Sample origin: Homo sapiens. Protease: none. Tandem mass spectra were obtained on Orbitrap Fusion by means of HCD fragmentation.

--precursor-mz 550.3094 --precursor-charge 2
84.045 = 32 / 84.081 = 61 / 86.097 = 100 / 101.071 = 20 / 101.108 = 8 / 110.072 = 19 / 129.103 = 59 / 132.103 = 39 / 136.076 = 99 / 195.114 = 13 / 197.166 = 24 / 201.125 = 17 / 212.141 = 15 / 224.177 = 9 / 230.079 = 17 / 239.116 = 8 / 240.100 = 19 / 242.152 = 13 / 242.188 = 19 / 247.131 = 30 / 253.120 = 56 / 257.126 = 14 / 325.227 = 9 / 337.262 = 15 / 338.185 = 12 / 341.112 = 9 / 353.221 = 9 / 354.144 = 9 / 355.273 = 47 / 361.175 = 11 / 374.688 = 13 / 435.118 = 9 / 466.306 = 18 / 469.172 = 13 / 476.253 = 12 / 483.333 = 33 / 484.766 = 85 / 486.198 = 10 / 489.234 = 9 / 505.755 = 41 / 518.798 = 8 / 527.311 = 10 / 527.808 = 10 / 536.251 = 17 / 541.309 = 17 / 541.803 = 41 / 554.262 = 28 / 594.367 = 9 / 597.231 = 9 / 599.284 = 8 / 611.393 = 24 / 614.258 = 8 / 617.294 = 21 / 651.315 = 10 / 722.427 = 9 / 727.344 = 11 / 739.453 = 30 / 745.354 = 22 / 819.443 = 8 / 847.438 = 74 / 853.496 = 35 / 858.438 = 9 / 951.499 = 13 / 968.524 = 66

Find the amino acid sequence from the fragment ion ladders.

The precursor sits at m/z 550.3094 with charge 2+, so the neutral mass is 1098.604 Da.

Beginning at water plus a proton (19.018), read the y ions from the C-terminus:
y1 132.103: +113.085 = L/I
y2 247.131: +115.028 = D
y3 361.175: +114.044 = N
y4 489.234: +128.059 = Q
y5 617.294: +128.060 = Q
y6 745.354: +128.060 = Q
y7 858.438: +113.084 = L/I
MH+ exceeds the last y ion by 241.17, corresponding to a gap (could be K + L/I, in either order)

b ladder, read from the N-terminal end, beginning with a proton (1.007):
b2 242.188: +241.181 = a gap (could be K + L/I, in either order)
b3 355.273: +113.085 = L/I
b4 483.333: +128.060 = Q
b5 611.393: +128.060 = Q
b6 739.453: +128.060 = Q
b7 853.496: +114.043 = N
b8 968.524: +115.028 = D
Step from the final b ion to the whole peptide (MH+ - H2O): 113.08 = L/I

Result: <241.181>LQQQNDL, incomplete where a mass is shown. Each L may be isoleucine.

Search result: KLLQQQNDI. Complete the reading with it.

KL weighs 241.179, for the gap of 241.181.
Peptide mass: 1098.603 Da (calculated).

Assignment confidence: 0.99
Ion assignments: 84.045 (immonium Q-NH3), 84.081 (immonium K-NH3), 86.097 (immonium L/I), 101.071 (immonium Q), 101.108 (a1), 132.103 (y1), 224.177 (b2-H2O), 230.079 (int. ND), 242.152 (int. LQ), 242.188 (b2), 247.131 (y2), 257.126 (int. QQ), 337.262 (b3-H2O), 355.273 (b3), 361.175 (y3), 466.306 (b4-NH3), 476.253 (b8-NH3 2+), 483.333 (b4), 484.766 (b8 2+), 486.198 (int. QQND), 489.234 (y4), 541.309 (parent-H2O 2+), 541.803 (parent-NH3 2+), 594.367 (b5-NH3), 599.284 (y5-H2O), 611.393 (b5), 617.294 (y5), 722.427 (b6-NH3), 727.344 (y6-H2O), 739.453 (b6), 745.354 (y6), 853.496 (b7), 858.438 (y7), 951.499 (b8-NH3), 968.524 (b8)
Probable co-eluting peptide: SLHSEPPVYA (2+, m/z 550.28): 201.125 (b2), 253.120 (y2), 338.185 (b3), 554.262 (b5), 651.315 (b6), 847.438 (b8)